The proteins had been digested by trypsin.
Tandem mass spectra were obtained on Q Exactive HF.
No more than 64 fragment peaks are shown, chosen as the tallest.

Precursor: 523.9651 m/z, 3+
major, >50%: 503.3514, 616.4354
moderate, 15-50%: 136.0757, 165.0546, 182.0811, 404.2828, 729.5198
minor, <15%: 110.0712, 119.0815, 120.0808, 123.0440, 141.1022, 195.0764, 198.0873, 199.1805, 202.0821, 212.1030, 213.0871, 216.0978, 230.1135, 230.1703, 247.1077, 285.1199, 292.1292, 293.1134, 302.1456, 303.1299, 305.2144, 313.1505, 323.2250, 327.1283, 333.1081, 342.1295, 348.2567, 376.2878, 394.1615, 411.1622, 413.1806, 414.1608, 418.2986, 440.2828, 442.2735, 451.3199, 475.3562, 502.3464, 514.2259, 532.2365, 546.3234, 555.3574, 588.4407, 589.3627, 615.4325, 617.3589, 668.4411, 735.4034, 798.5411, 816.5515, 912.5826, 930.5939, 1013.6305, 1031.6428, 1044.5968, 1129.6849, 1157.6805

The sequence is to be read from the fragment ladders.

Precursor at m/z 523.9651 and 3+, hence neutral mass 1568.873 Da.

For the b series, read from the N-terminus and start from a proton (1.007):
b1 404.2828: +403.2755 = V with the terminal +304.21
b2 503.3514: +99.0686 = V
b3 616.4354: +113.0840 = L/I
b4 729.5198: +113.0844 = L/I
b5 816.5515: +87.0317 = S
b6 930.5939: +114.0424 = N
b7 1031.6428: +101.0489 = T
Gap between the last b ion and the whole peptide (MH+, less water): 520.23 = an unread stretch

That gives (+304.21)-VVLLSNT[gap 520.23]; these steps do not settle the rest. Each L may be isoleucine.

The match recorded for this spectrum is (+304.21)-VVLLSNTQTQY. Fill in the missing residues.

QTQY weighs 520.228, for the gap of 520.23.
The whole peptide comes to 1568.873 Da, against 1568.873 measured.

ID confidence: near certain, 99%
Fragment assignments: 182.0811 = y1, 404.2828 = b1, 503.3514 = b2, 616.4354 = b3, 729.5198 = b4, 816.5515 = b5, 930.5939 = b6, 1031.6428 = b7, 292.1292 = y2-H2O, 293.1134 = y2-NH3, 394.1615 = y3-NH3, 798.5411 = b5-H2O, 912.5826 = b6-H2O, 1013.6305 = b7-H2O, 376.2878 = a1, 475.3562 = a2, 588.4407 = a3, 198.0873 = internal-NT-H2O, 202.0821 = internal-SN, 212.1030 = internal-TQ-H2O, 216.0978 = internal-NT, 230.1135 = internal-TQ, 285.1199 = internal-SNT-H2O, 303.1299 = internal-SNT, 136.0757 = Y immonium, 305.2144 = intact tag